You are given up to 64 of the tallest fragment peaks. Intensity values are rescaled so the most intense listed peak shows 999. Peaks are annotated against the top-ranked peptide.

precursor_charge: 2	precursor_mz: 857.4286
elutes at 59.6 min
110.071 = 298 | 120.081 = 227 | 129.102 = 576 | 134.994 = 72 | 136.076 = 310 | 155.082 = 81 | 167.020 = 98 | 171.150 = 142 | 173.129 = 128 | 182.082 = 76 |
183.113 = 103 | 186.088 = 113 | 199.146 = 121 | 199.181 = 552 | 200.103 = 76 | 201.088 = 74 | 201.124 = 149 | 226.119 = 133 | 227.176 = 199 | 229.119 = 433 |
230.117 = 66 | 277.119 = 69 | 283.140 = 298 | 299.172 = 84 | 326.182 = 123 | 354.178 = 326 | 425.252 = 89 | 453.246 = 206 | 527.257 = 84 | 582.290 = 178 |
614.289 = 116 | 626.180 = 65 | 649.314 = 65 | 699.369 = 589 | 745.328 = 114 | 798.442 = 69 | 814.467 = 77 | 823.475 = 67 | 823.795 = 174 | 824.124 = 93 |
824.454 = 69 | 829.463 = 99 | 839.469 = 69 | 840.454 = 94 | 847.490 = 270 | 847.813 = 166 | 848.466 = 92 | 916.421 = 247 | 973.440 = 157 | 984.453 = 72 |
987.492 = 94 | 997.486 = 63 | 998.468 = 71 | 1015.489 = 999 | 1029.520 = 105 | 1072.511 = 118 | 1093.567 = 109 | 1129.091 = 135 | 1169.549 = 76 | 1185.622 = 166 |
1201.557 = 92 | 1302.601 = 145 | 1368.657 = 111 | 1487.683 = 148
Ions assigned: 699.369 -> y8; 798.442 -> y9; 916.421 -> b9; 1015.489 -> b10; 649.314 -> b14(2+); 1368.657 -> b15; 229.119 -> y2-H2O; 226.119 -> b2-NH3; 997.486 -> b10-H2O; 998.468 -> b10-NH3; 987.492 -> a10; 186.088 -> int GAG; 200.103 -> int AGA; 283.140 -> int PGAG; 299.172 -> int NAI; 354.178 -> int PGAGA; 453.246 -> int PGAGAV
Top hit: KNAIDDGCVVPGAGAVEV (confidence 0.90)
Modifications: none; Calculated monoisotopic mass: 1712.8403 Da; Bond coverage: 4 of 17; Protein match: T-complex protein 1 subunit zeta (CCT6A, P40227); Precursor neutral mass: 1712.843 Da

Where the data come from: The study's record names Escherichia coli and Homo sapiens. The sample: strain: A549; material: cells. These are peptides measured without any protease digest. How were the spectra acquired? On Orbitrap Exploris 480, using HCD.